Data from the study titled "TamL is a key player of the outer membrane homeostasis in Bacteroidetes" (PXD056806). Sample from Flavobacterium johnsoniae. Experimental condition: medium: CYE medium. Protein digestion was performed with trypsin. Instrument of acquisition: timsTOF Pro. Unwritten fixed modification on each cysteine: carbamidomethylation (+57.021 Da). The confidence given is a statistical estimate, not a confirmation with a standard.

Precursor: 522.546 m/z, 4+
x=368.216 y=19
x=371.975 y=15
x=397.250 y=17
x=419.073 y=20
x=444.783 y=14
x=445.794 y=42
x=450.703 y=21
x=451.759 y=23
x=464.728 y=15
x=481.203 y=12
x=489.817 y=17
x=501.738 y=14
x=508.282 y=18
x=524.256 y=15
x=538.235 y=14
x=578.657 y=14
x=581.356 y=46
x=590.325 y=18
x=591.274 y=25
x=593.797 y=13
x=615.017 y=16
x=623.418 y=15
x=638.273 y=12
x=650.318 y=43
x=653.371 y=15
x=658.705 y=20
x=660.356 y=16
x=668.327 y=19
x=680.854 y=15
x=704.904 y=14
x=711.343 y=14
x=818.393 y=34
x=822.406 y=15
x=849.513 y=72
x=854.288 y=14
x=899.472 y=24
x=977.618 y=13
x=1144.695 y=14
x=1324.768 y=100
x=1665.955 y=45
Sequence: NLGHDILYSPKPEILHLK [high]
Mods: none | Theoretical neutral mass: 2086.1575 Da | Share of listed intensity explained: 40% | Backbone bonds with an ion: 8 of 17 | Protein: Glycosyl transferase-like protein (Fjoh_0298, A5FN86) | Residues: 412-429 | Taxon: Flavobacterium johnsoniae
What each peak is:
397.250 y3
581.356 y10²⁺
590.325 int PEILH
623.418 y5
650.318 b6
849.513 y7
977.618 y8
1324.768 y11
1665.955 y14